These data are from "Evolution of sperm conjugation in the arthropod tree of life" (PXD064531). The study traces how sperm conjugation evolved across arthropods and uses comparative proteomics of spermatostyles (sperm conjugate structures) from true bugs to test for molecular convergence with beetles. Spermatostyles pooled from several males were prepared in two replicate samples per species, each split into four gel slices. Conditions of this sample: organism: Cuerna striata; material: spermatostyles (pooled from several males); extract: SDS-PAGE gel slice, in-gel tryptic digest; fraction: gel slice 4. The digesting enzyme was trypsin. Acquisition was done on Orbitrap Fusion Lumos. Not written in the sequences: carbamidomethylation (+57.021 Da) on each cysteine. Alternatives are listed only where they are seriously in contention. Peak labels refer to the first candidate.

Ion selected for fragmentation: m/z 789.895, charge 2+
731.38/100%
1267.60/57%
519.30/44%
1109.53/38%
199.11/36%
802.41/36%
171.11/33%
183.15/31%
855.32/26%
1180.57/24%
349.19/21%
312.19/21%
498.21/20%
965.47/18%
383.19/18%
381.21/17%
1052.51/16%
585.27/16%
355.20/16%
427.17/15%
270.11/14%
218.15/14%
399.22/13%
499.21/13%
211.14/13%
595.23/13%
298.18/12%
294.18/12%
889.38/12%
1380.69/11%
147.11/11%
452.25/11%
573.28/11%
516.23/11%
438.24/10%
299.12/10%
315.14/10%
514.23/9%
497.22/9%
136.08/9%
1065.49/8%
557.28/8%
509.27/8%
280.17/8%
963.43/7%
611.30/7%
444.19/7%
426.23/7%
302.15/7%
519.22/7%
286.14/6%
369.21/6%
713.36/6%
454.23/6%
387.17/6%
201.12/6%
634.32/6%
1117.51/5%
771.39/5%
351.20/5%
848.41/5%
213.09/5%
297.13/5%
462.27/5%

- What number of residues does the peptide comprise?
  It has 16 residues.

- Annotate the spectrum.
  731.38 is y7; 1267.60 is y13; 519.30 is y5; 1109.53 is y11; 199.11 is b2; 802.41 is y8; 171.11 is a2; 183.15 is int(PI-CO); 1180.57 is y12; 349.19 is y3; 312.19 is b3; 965.47 is y9; 383.19 is int(PDGL); 381.21 is b4-H2O; 1052.51 is y10; 585.27 is int(PDGLMA); 270.11 is int(PDG); 218.15 is y2; 399.22 is b4; 211.14 is int(PI); 298.18 is int(PIS); 294.18 is b3-H2O; 1380.69 is y14; 147.11 is y1; 452.25 is b5-H2O; 514.23 is int(PDGLM); 136.08 is imm Y; 509.27 is b6-H2O; 280.17 is int(PIS-H2O); 426.23 is int(PISAG); 302.15 is int(GLM); 286.14 is int(DGL); 369.21 is int(PISA); 713.36 is y7-H2O; 201.12 is y2-NH3; 634.32 is y6; 1117.51 is b12; 848.41 is b9; 213.09 is int(PD); 462.27 is y4

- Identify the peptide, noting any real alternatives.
  1) TPISAGSYAPDGLMAK	99%

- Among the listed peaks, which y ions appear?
  y1, y2, y3, y4, y5, y6, y7, y8, y9, y10, y11, y12, y13 and y14.

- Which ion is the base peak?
  Ion: y7. m/z: 731.38. Corresponds to the last 7 residues (PDGLMAK), charge 1+.

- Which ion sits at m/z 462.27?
  Assignment for m/z 462.27: y4, i.e. the last 4 residues (LMAK), charge 1+.

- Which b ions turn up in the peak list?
  b2, b3, b4, b9 and b12.